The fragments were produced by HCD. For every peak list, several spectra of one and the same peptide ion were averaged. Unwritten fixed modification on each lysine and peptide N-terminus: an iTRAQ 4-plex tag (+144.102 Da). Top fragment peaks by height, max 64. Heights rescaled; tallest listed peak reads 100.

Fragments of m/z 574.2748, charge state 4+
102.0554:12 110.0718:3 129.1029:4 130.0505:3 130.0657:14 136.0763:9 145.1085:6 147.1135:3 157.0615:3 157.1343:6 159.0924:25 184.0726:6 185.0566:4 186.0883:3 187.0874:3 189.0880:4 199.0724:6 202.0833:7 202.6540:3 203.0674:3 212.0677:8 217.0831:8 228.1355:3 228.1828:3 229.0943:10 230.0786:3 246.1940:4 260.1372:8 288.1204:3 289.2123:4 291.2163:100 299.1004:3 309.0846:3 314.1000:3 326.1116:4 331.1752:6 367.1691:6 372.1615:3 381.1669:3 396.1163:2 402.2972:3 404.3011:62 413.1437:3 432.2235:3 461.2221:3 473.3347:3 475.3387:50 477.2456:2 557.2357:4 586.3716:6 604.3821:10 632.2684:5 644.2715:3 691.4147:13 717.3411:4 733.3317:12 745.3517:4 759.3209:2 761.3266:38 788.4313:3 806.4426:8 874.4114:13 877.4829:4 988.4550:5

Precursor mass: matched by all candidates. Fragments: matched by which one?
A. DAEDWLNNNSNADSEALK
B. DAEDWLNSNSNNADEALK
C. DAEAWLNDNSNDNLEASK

A, DAEDWLNNNSNADSEALK.

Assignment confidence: firm
Labelled peaks: 102.0554 Imm-E; 145.1085 whole tag; 159.0924 Imm-W; 184.0726 NS-H2O internal; 185.0566 DS-H2O internal; 186.0883 NA internal; 189.0880 SE-CO internal; 199.0724 SE-H2O internal; 202.0833 NS internal; 202.6540 y2++; 203.0674 DS internal; 217.0831 SE internal; 228.1355 LN internal; 229.0943 NN internal; 260.1372 b1; 288.1204 SEA internal; 291.2163 y1; 331.1752 b2; 404.3011 y2; 432.2235 a3; 475.3387 y3; 557.2357 b4-H2O; 586.3716 y4-H2O; 604.3821 y4; 691.4147 y5; 733.3317 a5; 761.3266 b5; 788.4313 y6-H2O; 806.4426 y6; 874.4114 b6; 877.4829 y7; 988.4550 b7